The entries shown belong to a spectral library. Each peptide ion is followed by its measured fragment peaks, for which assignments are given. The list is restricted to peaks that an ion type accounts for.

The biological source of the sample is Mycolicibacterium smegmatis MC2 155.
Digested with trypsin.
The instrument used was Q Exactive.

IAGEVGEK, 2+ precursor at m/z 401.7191
72.082	71	Imm-V
84.045	18	Imm-E-H2O
84.082	29	Imm-K-NH3
86.097	100	Imm-L/I
102.055	13	Imm-E
129.103	14	y1-H2O
130.087	6	y1-NH3
147.113	10	y1
157.134	19	a2
185.129	9	b2
214.155	4	a3
224.139	3	b3-H2O
242.150	3	b3
258.110	4	int. AGE
258.144	6	y2-H2O
333.177	7	y3
618.310	6	y6
689.344	6	y7
Confidence in the match: 98%

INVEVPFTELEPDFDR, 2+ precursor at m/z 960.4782
169.135	9	int. VP-CO
175.120	25	y1
186.125	8	int. NV-CO
197.130	6	int. VP
200.141	5	a2
201.125	8	int. VE-CO
211.109	6	b2-NH3
213.089	5	int. PD
214.120	13	int. NV
217.135	9	int. PF-CO
227.104	5	int. EP
228.136	55	b2
229.120	18	int. VE
245.130	7	int. PF
327.205	24	b3
343.164	19	int. NVE
346.178	5	int. PFT
428.254	5	a4
437.218	28	y3
442.232	7	int. NVEV
456.249	19	b4
649.298	34	y5
717.353	6	int. PFTELE
778.337	6	y6
891.426	9	y7
1020.463	6	y8
1121.516	7	y9
1268.589	5	y10
1365.642	100	y11
1464.710	8	y12
1593.744	5	y13
Confidence in the match: 99%